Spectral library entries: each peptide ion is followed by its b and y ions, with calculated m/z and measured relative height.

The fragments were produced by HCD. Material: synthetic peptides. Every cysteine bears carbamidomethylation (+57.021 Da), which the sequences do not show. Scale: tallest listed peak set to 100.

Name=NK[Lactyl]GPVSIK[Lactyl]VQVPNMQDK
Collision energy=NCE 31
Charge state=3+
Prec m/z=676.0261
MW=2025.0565
147.113; 10 [y1+]
235.124; 7 [b4++]
262.140; 9 [y2+]
315.166; 13 [b2+]
318.145; 1 [y5++]
366.671; 17 [y6++]
372.188; 11 [b3+]
390.198; 7 [y3+]
480.234; 4 [y8++]
484.774; 14 [b8++]
521.239; 6 [y4+]
534.308; 13 [b9++]
568.309; 12 [b5+]
629.827; 1 [y10++]
635.282; 4 [y5+]
655.341; 24 [b6+]
732.334; 100 [y6+]
753.420; 3 [b13++]
768.425; 15 [b7+]
827.945; 1 [y14++]
831.403; 18 [y7+]
959.461; 22 [y8+]
968.541; 19 [b8+]
1058.530; 13 [y9+]
1195.668; 4 [b10+]
1258.646; 2 [y10+]
1294.737; 1 [b11+]
1557.830; 1 [y13+]

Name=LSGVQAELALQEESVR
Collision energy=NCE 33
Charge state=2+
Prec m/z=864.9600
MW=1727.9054
175.119; 59 [y1+]
201.123; 25 [b2+]
258.145; 30 [b3+]
274.187; 5 [y2+]
357.213; 16 [b4+]
361.219; 15 [y3+]
485.272; 7 [b5+]
490.262; 15 [y4+]
556.309; 4 [b6+]
619.305; 19 [y5+]
685.352; 7 [b7+]
747.363; 35 [y6+]
860.447; 55 [y7+]
931.484; 95 [y8+]
1044.568; 88 [y9+]
1173.611; 87 [y10+]
1244.648; 100 [y11+]
1372.707; 57 [y12+]
1528.797; 7 [y14+]

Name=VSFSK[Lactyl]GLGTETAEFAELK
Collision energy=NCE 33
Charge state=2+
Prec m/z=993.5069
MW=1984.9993
147.113; 26 [y1+]
187.108; 32 [b2+]
260.197; 29 [y2+]
334.176; 8 [b3+]
389.239; 9 [y3+]
421.208; 11 [b4+]
460.277; 28 [y4+]
607.345; 41 [y5+]
678.346; 4 [b6+]
736.388; 21 [y6+]
783.406; 5 [y14++]
807.425; 20 [y7+]
908.472; 29 [y8+]
1037.515; 24 [y9+]
1138.563; 26 [y10+]
1195.584; 100 [y11+]
1308.668; 31 [y12+]
1365.690; 93 [y13+]
1565.806; 11 [y14+]
1652.838; 12 [y15+]

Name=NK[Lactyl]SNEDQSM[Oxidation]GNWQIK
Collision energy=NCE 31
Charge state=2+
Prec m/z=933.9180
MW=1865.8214
147.113; 19 [y1+]
260.197; 21 [y2+]
315.166; 100 [b2+]
388.255; 13 [y3+]
402.198; 18 [b3+]
516.241; 2 [b4+]
554.266; 1 [y9++]
574.335; 19 [y4+]
645.284; 8 [b5+]
647.254; 3 [b11++]
676.301; 1 [y11++]
688.378; 3 [y5+]
745.399; 23 [y6+]
760.311; 5 [b6+]
776.838; 1 [y13++]
804.323; 1 [b13++]
888.369; 2 [b7+]
892.435; 9 [y7+]
975.401; 1 [b8+]
979.467; 20 [y8+]
1107.525; 8 [y9+]
1122.437; 1 [b9+]
1222.552; 7 [y10+]
1293.501; 1 [b11+]
1351.595; 3 [y11+]
1465.638; 5 [y12+]
1479.580; 1 [b12+]
1552.670; 16 [y13+]

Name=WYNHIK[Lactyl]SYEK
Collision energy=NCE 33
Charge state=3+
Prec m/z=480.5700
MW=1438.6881
147.113; 85 [y1+]
276.155; 26 [y2+]
350.150; 9 [b2+]
420.229; 4 [y6++]
439.219; 26 [y3+]
488.759; 67 [y7++]
526.251; 67 [y4+]
545.780; 25 [y8++]
627.312; 31 [y9++]
714.336; 17 [b5+]
726.367; 100 [y5+]
839.451; 72 [y6+]
976.510; 33 [y7+]

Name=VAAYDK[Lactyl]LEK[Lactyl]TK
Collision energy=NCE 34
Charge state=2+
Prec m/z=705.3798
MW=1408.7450
147.113; 46 [y1+]
171.113; 100 [b2+]
242.150; 49 [b3+]
248.160; 17 [y2+]
448.277; 48 [y3+]
503.277; 13 [y7++]
577.319; 39 [y4+]
584.808; 10 [y8++]
690.403; 51 [y5+]
890.519; 35 [y6+]
1005.546; 89 [y7+]
1168.610; 58 [y8+]
1239.647; 53 [y9+]
1310.684; 26 [y10+]

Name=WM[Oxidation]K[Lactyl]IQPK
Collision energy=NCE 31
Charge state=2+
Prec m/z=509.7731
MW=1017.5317
147.113; 37 [y1+]
244.166; 100 [y2+]
334.122; 21 [b2+]
343.216; 3 [y5++]
372.224; 19 [y3+]
388.194; 1 [b5++]
416.733; 2 [y6++]
485.308; 28 [y4+]
534.238; 21 [b3+]
647.322; 7 [b4+]
685.424; 53 [y5+]
832.460; 45 [y6+]

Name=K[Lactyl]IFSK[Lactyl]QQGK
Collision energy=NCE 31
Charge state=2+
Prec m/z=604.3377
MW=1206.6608
147.113; 12 [y1+]
204.134; 17 [y2+]
314.207; 37 [b2+]
332.193; 6 [y3+]
447.738; 2 [y7++]
460.251; 4 [y4+]
461.276; 3 [b3+]
548.308; 3 [b4+]
660.367; 15 [y5+]
747.400; 69 [y6+]
894.468; 100 [y7+]
1007.552; 19 [y8+]

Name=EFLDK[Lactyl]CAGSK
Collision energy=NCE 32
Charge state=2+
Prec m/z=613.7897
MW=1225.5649
147.113; 60 [y1+]
234.145; 25 [y2+]
277.118; 100 [b2+]
291.166; 77 [y3+]
353.176; 10 [b5++]
361.679; 6 [y6++]
362.203; 79 [y4+]
390.202; 7 [b3+]
468.710; 6 [b7++]
475.734; 1 [y8++]
540.737; 8 [b9++]
722.350; 1 [y6+]

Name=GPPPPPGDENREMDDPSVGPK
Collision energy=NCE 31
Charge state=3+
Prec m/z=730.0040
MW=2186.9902
147.113; 8 [y1+]
155.081; 100 [b2+]
244.166; 8 [y2+]
252.134; 18 [b3+]
301.187; 11 [y3+]
349.187; 11 [b4+]
400.255; 3 [y4+]
487.287; 1 [y5+]
584.340; 47 [y6+]
600.314; 1 [b7+]
699.367; 9 [y7+]
737.336; 1 [y13++]
823.360; 1 [y15++]
871.886; 9 [y16++]
920.413; 33 [y17++]
945.435; 1 [y9+]
968.939; 49 [y18++]
1017.465; 46 [y19++]
1473.664; 1 [y13+]
1742.765; 3 [y16+]

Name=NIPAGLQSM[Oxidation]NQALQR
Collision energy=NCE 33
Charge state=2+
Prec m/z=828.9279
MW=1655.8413
175.119; 35 [y1+]
228.134; 22 [b2+]
303.178; 21 [y2+]
325.187; 8 [b3+]
396.224; 3 [b4+]
416.262; 19 [y3+]
453.246; 3 [b5+]
487.299; 27 [y4+]
602.809; 4 [y10++]
615.357; 11 [y5+]
631.320; 3 [y11++]
666.838; 6 [y12++]
715.364; 100 [y13++]
729.400; 22 [y6+]
771.906; 3 [y14++]
876.436; 13 [y7+]
963.468; 66 [y8+]
1091.526; 49 [y9+]
1204.610; 8 [y10+]
1241.594; 3 [b12+]
1261.632; 32 [y11+]
1332.669; 17 [y12+]
1429.722; 48 [y13+]